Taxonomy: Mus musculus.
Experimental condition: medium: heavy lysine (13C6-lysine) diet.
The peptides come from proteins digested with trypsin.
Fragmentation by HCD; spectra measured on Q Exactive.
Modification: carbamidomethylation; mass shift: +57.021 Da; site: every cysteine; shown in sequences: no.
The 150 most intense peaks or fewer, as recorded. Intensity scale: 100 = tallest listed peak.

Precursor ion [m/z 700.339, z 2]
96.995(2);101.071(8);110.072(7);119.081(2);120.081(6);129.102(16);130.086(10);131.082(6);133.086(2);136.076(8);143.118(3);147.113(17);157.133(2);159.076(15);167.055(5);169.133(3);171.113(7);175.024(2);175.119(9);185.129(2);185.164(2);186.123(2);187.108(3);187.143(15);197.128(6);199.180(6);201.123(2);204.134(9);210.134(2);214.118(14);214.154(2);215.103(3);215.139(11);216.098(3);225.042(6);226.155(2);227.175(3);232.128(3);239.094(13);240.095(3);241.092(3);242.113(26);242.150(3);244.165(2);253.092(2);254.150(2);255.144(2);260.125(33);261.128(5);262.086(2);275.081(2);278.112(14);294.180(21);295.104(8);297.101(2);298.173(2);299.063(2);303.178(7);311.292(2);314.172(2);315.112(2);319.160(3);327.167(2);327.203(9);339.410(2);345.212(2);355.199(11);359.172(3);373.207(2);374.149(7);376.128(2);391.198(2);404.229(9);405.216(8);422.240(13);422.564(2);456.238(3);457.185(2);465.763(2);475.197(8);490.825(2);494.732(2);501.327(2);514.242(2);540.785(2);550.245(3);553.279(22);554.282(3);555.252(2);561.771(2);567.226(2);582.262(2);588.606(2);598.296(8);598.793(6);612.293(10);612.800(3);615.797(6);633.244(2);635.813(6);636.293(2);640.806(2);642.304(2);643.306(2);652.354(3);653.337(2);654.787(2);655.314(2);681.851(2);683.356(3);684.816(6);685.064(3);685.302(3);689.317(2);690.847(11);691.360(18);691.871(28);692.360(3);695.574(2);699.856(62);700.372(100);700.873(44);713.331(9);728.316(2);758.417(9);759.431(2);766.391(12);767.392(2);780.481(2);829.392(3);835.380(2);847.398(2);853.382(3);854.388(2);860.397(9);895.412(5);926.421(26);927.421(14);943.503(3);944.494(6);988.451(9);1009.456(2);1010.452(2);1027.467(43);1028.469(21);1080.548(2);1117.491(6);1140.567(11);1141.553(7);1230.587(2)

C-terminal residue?
Residue: lysine (K).

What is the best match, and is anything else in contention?
TGTLTCNVMQFK
How sure: confident, 99%
Alternatives: none

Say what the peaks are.
101.071 immonium Q; 120.081 immonium F; 129.102 y1-H2O; 130.086 y1-NH3; 131.082 a2; 147.113 y1; 159.076 b2; 186.123 NV-CO internal; 187.143 TL-CO internal; 197.128 TL-H2O internal; 214.118 NV internal; 215.139 TL internal; 232.128 a3; 242.113 b3-H2O; 260.125 b3; 261.128 b3 M+1; 262.086 TC internal; 275.081 CN internal; 294.180 y2; 345.212 a4; 355.199 b4-H2O; 359.172 VMQ internal; 373.207 b4; 374.149 CNV internal; 376.128 TCN internal; 404.229 y3-H2O; 405.216 y3-NH3; 422.240 y3; 475.197 TCNV internal; 514.242 y8++; 553.279 y4; 554.282 y4 M+1; 561.771 y9-H2O++; 612.293 y10-H2O++; 612.800 y10-H2O++ M+1; 640.806 y11-H2O++; 652.354 y5; 766.391 y6; 767.392 y6 M+1; 829.392 b8-H2O; 847.398 b8; 926.421 y7; 927.421 y7 M+1; 1009.456 y8-H2O; 1010.452 y8-H2O M+1; 1027.467 y8; 1028.469 y8 M+1; 1140.567 y9
Another precursor seems to contribute: VALEQFTGHDGAR [z=2] - 171.113 b2; 175.119 y1; 303.178 y3; 713.331 y7; 860.397 y8; 1230.587 y11